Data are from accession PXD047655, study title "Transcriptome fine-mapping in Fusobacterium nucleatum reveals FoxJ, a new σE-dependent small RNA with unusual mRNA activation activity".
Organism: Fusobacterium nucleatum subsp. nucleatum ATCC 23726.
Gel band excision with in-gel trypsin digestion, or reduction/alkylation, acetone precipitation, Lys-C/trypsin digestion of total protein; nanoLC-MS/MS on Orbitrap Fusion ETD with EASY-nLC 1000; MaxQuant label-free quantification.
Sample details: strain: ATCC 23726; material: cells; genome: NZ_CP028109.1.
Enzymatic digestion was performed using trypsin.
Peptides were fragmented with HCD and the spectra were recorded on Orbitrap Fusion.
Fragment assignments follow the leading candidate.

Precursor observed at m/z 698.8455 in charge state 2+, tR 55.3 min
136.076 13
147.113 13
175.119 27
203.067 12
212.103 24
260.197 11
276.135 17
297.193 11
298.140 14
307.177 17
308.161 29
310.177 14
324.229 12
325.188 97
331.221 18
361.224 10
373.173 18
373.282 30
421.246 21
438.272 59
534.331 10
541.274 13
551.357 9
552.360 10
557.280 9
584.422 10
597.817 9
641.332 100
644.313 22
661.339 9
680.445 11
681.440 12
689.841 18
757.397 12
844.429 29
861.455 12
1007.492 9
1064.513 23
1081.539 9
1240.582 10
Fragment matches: 136.08 [immonium Y] | 175.12 [y1] | 203.07 [b2] | 298.14 [b3-H2O] | 331.22 [y2] | 373.17 [b4] | 541.27 [y10++] | 557.28 [y5-NH3] | 597.82 [y11++] | 641.33 [y12++] | 644.31 [y6-NH3] | 661.34 [y6] | 689.84 [p-H2O++] | 757.40 [y7-NH3] | 844.43 [y8-NH3] | 861.46 [y8] | 1007.49 [y9-NH3] | 1064.51 [y10-NH3] | 1081.54 [y10]
Candidate sequences: {"DSLGYSLSGGERR": 0.99}
Formula: C57H93N19O22 | Precursor error: +1.6 ppm | Bond coverage: 8 of 12 | Protein match: ABC transporter, ATP-binding protein (HMPREF0397_0631, D5RBP6) | Location: 131-143 | Species: Fusobacterium nucleatum | Stretches of unproven order: S6-L7, S8-E11